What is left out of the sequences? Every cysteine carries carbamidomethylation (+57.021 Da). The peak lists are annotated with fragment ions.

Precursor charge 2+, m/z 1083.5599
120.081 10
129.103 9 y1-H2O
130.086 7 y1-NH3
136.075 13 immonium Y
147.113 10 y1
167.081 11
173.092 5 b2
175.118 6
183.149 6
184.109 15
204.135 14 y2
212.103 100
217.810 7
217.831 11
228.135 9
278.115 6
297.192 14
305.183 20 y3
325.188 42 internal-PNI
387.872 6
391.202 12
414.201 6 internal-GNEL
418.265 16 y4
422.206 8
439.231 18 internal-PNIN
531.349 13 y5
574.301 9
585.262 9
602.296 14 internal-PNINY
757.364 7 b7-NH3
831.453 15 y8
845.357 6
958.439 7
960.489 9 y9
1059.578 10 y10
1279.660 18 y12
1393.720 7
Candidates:
1. ATPNINYIGYVEGNELLTGK 99%
Mods: none
Molecular formula: C97H152N24O32
Explained intensity: 49%
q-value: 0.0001
Protein: Phosphate acyltransferase (plsX, B4ETC6)
Residues: 205-224
Taxon: Proteus mirabilis
Residues the ladder does not order: A1-T2, P3-I8, G9-Y10, G13-E15

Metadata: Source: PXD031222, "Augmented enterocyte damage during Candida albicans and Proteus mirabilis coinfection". Species listed for the study: Candida albicans and Proteus mirabilis HI4320. Recorded for this sample: strain: HI4320; medium: KBM cell culture medium; treatment: none (unconditioned medium); time: 5 h. Proteolysis was carried out with trypsin. The instrument in this experiment was Q Exactive HF.